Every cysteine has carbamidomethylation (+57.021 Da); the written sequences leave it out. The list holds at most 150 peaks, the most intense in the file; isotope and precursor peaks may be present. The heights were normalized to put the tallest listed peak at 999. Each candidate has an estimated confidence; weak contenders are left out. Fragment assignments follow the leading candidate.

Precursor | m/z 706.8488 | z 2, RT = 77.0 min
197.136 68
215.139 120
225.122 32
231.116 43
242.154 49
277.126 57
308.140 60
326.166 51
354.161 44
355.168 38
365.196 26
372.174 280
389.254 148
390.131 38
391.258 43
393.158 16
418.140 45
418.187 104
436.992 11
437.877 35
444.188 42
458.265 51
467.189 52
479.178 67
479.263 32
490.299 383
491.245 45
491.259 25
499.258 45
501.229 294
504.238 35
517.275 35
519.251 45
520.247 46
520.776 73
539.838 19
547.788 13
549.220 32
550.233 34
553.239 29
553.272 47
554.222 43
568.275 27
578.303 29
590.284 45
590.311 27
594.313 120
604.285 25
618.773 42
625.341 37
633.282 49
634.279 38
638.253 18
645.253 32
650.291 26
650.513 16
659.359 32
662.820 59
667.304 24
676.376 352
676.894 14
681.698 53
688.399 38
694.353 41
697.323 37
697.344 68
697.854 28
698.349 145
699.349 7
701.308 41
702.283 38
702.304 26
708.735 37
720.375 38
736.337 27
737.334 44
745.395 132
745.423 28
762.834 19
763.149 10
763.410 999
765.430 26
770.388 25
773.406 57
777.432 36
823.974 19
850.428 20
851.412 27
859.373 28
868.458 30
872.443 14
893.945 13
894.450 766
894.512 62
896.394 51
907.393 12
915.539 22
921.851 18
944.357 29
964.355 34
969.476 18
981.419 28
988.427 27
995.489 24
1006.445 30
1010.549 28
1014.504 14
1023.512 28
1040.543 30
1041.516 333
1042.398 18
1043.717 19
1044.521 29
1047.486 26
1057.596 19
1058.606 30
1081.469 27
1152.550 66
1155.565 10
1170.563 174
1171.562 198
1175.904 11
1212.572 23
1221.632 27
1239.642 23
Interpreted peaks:
- y3, 389.254
- y4, 490.299
- y5, 676.376
- y6, 763.410
- y7, 894.450
- y8, 1041.516
- y9, 1170.563
- b3, 372.174
- b4, 519.251
- b5, 650.291
- y5-17, 659.359
- y6-18, 745.395
- y8-18, 1023.512
- y9-18, 1152.550
- b2-18, 225.122
- b3-18, 354.161
- b4-18, 501.229
- b8-18, 1006.445
- a2, 215.139
- precursor-18^2+, 697.854
- y9 isotope, 1171.562
Top candidate: Q[Deamidated]IEFMSWTTLR [secure, 99%]
PTMs: deamidation on Q1; Molecular formula: C64H97N15O19S; Calculated monoisotopic mass: 1411.6806 Da; Intensity explained: 55%; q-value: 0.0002; Neutral mass: 1411.683 Da; Order taken from the database: Q1-I2, T9-R11

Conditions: The sample is from Flavobacterium johnsoniae. Recorded for this sample: medium: CYE medium. Enzymatic digestion was performed using trypsin. For these measurements the instrument was timsTOF Pro.